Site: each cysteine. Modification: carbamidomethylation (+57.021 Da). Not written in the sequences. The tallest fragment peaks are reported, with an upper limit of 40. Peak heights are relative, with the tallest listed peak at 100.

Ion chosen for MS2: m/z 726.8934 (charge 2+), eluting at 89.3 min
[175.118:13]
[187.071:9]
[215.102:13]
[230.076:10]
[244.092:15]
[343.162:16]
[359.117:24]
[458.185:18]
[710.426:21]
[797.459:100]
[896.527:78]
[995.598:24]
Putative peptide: VDGGEVVSTHIIAR
Probability correct: 90%
Chemical formula: C62H105N19O21
Calculated mass: 1451.7732 Da
Intensity explained: 100%
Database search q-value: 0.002
Neutral mass: 1451.772 Da
Stretches of unproven order: V1-D2, G3-E5, T9-A13
Peak identities: 175.12 y1, 187.07 internal GE, 215.10 b2, 230.08 internal DGG, 244.09 internal GGE, 343.16 internal GGEV, 359.12 internal DGGE, 458.19 b5, 710.43 y6, 797.46 y7, 896.53 y8, 995.60 y9

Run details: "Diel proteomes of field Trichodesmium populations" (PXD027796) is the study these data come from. Conditions of this sample: organism: Trichodesmium; material: colonies of mixed morphology; setting: open ocean surface, subtropical Atlantic; extract: SDS protein extract, tryptic digest. The peptides come from proteins digested with trypsin. Data acquired on Q Exactive HF.